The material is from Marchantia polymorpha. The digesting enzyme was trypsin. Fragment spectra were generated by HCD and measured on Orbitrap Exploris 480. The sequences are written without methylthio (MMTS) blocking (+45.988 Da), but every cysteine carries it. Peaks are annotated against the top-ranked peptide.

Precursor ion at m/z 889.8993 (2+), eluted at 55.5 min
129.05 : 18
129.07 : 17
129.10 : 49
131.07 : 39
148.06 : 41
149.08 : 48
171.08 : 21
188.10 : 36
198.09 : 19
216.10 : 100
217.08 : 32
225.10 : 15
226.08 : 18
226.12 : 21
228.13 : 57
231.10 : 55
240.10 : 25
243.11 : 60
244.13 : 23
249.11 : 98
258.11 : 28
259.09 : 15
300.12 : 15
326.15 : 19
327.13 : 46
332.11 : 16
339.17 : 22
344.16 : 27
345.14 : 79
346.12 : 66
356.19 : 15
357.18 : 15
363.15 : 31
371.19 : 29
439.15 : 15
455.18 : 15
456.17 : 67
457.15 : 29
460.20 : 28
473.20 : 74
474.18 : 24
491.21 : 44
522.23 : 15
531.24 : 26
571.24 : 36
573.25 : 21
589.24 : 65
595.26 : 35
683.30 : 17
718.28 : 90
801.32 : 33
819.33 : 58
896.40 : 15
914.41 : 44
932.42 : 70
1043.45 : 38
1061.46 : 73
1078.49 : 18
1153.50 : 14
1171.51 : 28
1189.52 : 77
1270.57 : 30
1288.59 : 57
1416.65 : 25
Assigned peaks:
y1 148.06
y2 249.11
y3 363.15
y4 491.21
b2 217.08
b3 332.11
b4 460.20
b5 589.24
b6 718.28
b7 819.33
b8 932.42
b9 1061.46
b9++ 531.24
b10 1189.52
b10++ 595.26
b11 1288.59
b12 1416.65
y2-H2O 231.10
y3-H2O 345.14
y3-NH3 346.12
y4-H2O 473.20
y4-NH3 474.18
y5-NH3 573.25
b5-H2O 571.24
b7-H2O 801.32
b8-H2O 914.41
b9-H2O 1043.45
b9-H2O++ 522.23
b10-H2O 1171.51
b11-H2O 1270.57
NT-CO internal 188.10
NT-H2O internal 198.09
NT internal 216.10
QV internal 228.13
EQ-H2O internal 240.10
QN internal 243.11
DK internal 244.13
EQ internal 258.11
EE internal 259.09
QNT-H2O internal 326.15
EQV-H2O internal 339.17
QNT internal 344.16
QVQ internal 356.19
EQV internal 357.18
LEQ internal 371.19
Matches: {"TDDKEETLEQVQNTE": 0.99}
Modified residues: none
Theoretical neutral mass: 1777.7854 Da
Mass error: -0.7 ppm
Share of listed intensity explained: 79%
Taxon: Marchantia polymorpha